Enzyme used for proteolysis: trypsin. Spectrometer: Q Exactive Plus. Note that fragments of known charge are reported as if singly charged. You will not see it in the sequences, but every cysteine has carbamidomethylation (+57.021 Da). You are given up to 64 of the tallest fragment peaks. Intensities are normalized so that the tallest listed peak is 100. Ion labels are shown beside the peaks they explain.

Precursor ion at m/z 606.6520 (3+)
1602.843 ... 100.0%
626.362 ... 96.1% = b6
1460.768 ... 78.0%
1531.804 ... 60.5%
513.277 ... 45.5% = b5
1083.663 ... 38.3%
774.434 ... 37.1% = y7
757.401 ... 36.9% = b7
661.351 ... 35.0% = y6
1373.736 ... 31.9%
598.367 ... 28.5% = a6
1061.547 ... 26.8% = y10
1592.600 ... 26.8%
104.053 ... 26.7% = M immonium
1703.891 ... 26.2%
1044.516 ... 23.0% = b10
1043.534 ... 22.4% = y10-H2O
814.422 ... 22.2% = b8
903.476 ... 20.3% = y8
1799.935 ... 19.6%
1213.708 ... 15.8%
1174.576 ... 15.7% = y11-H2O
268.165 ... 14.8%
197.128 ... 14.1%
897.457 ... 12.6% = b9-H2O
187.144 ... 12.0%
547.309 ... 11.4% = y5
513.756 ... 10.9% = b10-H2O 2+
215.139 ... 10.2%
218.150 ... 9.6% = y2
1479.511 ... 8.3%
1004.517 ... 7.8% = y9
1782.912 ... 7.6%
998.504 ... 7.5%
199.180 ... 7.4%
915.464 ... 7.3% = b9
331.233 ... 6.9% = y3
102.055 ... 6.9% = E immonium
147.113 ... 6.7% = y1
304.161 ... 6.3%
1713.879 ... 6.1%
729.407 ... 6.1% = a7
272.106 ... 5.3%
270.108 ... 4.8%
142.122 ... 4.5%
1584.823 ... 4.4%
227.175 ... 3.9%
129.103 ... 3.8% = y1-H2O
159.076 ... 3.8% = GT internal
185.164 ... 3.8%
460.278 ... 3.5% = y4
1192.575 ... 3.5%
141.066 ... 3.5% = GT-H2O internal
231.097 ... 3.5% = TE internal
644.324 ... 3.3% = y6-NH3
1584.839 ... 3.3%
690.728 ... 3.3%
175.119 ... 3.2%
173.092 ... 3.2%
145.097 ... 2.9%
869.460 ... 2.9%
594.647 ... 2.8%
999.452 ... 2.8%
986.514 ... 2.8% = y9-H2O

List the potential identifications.
RGELGIMGTELNSELAK [99%]

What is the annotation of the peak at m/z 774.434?
mz=774.434; ion=y7; description=the last 7 residues (LNSELAK), charge 1+